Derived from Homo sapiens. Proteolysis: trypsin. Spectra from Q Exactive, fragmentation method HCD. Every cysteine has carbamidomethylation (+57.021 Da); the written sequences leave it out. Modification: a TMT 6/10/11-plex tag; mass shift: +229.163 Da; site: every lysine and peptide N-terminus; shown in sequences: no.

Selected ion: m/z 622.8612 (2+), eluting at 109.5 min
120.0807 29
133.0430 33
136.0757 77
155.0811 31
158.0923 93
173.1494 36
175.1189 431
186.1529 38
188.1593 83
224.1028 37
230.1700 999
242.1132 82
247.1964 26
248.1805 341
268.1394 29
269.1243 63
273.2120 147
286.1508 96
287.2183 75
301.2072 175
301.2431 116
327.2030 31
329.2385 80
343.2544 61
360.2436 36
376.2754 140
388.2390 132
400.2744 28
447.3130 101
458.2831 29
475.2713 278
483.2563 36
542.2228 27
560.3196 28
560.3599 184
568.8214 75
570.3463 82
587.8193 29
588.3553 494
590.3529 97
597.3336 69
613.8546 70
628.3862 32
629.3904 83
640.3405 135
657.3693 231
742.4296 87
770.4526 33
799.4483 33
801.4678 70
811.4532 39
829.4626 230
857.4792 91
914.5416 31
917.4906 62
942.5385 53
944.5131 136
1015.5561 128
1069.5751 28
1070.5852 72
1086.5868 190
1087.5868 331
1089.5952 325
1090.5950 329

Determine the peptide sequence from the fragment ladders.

From precursor m/z 622.8612 and charge 2+, the neutral mass comes to 1243.708 Da.

y ladder as read from the C-terminus, with water plus a proton (19.018) as the base:
y1 175.1189: +156.1011 = R
y? 560.3196: +385.2007 = unidentified residues
y? 657.3693: +97.0497 = P
y? 770.4526: +113.0833 = L/I
y? 857.4792: +87.0266 = S
y? 944.5131: +87.0339 = S
The last y ion falls 300.20 short of MH+, which corresponds to A with the terminal +229.16

b ladder from the N-terminus, baseline proton = 1.007:
b1 301.2072: +300.1999 = A with the terminal +229.16
b2 388.2390: +87.0318 = S
b3 475.2713: +87.0323 = S
b4 588.3553: +113.0840 = L/I
b6 742.4296: +154.0743 = possibly G + P (order not shown)
b7 829.4626: +87.0330 = S
b8 942.5385: +113.0759 = L/I
From the final b ion to the whole peptide (MH+ minus water): 284.17 = possibly Q + R (order not shown)

The complement of y 560.3196 lies 57.03 from b 742.4296: G
The complement of y 175.1189 lies 128.07 from b 942.5385: Q

The matched sequence, ASSLPGSLQR, has a theoretical mass of 1243.709 Da. The steps do not tell L from I, so the letters chosen there are not shown by the ladders.

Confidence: 99%
Matched peaks:
155.0811: internal-PG
158.0923: y1-NH3
175.1189: y1
224.1028: internal-PGS-H2O
230.1700: whole tag
242.1132: internal-PGS
273.2120: a1
286.1508: y2-NH3
301.2072: b1
360.2436: a2
388.2390: b2
475.2713: b3
483.2563: internal-PGSLQ
560.3196: y5
560.3599: a4
570.3463: b4-H2O
588.3553: b4
613.8546: parent-H2O++
640.3405: y6-NH3
657.3693: y6
742.4296: b6
770.4526: y7
801.4678: a7
811.4532: b7-H2O
829.4626: b7
857.4792: y8
942.5385: b8
944.5131: y9